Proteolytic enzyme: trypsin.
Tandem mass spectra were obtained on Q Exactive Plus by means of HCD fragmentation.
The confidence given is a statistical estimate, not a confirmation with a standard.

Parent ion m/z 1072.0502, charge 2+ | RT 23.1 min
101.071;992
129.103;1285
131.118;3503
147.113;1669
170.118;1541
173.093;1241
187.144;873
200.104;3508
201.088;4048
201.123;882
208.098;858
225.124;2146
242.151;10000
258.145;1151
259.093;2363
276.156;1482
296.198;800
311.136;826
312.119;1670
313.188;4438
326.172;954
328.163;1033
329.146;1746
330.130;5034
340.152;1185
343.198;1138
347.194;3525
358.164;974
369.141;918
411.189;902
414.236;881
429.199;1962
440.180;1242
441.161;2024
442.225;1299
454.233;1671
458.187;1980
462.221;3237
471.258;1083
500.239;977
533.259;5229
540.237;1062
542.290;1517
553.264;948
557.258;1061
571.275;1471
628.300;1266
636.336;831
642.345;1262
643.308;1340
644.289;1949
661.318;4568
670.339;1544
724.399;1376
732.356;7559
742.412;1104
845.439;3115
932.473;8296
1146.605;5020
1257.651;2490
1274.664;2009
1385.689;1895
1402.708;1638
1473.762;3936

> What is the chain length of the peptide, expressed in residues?
Length: 19 residues.

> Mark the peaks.
mz,ion
147.11,y1 +K
276.16,y2 +E
347.19,y3 +A
462.22,y4 +D
533.26,y5 +A
661.32,y6 +Q
732.36,y7 +A
845.44,y8 +L
932.47,y9 +S
1146.61,y10 +K(hib)
1274.66,y11 +Q
1473.76,y13 +AQ
242.15,b2 +LQ
313.19,b3 +A
571.28,b5 +EE
670.34,b6 +V
129.10,y1-H2O
258.15,y2-H2O
643.31,y6-H2O
644.29,y6-NH3
1385.69,y12-NH3
225.12,b2-NH3
553.26,b5-H2O
642.35,a6
173.09,internal AE-CO
200.10,internal QA
201.09,internal AE
201.12,internal SL
259.09,internal EE
311.14,internal QAE-H2O
312.12,internal AEE-H2O
328.16,internal AQQ
329.15,internal QAE
330.13,internal AEE
340.15,internal EEV-H2O
343.20,internal QK(hib)
358.16,internal EEV
429.20,internal AEEV
458.19,internal QAEE
471.26,internal QQK(hib)
101.07,imm(Q)

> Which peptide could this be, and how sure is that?
LQAEEVAQQK(hib)SLAQADAEK
Conf.: 0.90

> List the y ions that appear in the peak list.
y1, y2, y3, y4, y5, y6, y7, y8, y9, y10, y11 and y13.

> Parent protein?
Plectin (Plec, Q9QXS1), residues 1791 to 1809.

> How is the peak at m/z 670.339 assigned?
m/z 670.339 = b6; the first 6 residues (LQAEEV), charge 1+.

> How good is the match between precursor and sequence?
The calculated m/z comes out at 1072.0475, for an error of +2.5 ppm.